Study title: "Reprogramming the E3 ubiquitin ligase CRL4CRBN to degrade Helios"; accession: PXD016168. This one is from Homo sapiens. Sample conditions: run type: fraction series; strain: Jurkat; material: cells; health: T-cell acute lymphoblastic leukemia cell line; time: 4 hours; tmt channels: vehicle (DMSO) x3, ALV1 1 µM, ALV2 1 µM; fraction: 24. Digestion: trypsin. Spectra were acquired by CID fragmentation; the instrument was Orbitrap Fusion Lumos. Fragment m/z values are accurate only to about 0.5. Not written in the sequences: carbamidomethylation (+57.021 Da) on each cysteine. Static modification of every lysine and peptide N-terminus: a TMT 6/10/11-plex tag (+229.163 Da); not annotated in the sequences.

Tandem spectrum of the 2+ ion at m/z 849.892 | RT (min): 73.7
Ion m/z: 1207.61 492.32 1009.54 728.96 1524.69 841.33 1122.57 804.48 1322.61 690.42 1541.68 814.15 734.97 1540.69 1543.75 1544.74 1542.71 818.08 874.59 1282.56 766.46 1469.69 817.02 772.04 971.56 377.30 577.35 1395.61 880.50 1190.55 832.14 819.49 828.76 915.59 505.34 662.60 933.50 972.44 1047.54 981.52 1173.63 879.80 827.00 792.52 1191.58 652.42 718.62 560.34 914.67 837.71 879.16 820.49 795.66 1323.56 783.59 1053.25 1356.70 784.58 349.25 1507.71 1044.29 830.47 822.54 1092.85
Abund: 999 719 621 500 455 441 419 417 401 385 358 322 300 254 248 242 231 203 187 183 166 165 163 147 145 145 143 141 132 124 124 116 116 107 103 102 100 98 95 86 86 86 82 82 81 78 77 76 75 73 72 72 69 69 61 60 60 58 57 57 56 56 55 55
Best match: FDCNNEICIER - 0.99
PTMs: only the fixed ones | Calculated monoisotopic mass: 1697.7704 Da | Matched intensity: 54% | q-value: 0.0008 | Protein: UMP-CMP kinase (CMPK1, P30085) | Residues: 120-130 | Precursor neutral mass: 1697.769 Da | Peptide ends: one end was not made by the enzyme | Order not fixed by the main ion series: none
Peak annotations: 349.25 is a1, 377.30 is b1, 492.32 is b2, 560.34 is y4-NH3, 577.35 is y4, 652.42 is b3, 690.42 is y5, 766.46 is b4, 819.49 is y6, 820.49 is y6 isotope, 841.33 is parent-H2O^2+, 880.50 is b5, 915.59 is y7-H2O, 933.50 is y7, 981.52 is a6, 1009.54 is b6, 1047.54 is y8, 1122.57 is b7, 1190.55 is y9-NH3, 1191.58 is y9-NH3 isotope, 1207.61 is y9, 1282.56 is b8, 1322.61 is y10, 1323.56 is y10 isotope, 1395.61 is b9, 1507.71 is b10-NH3, 1524.69 is b10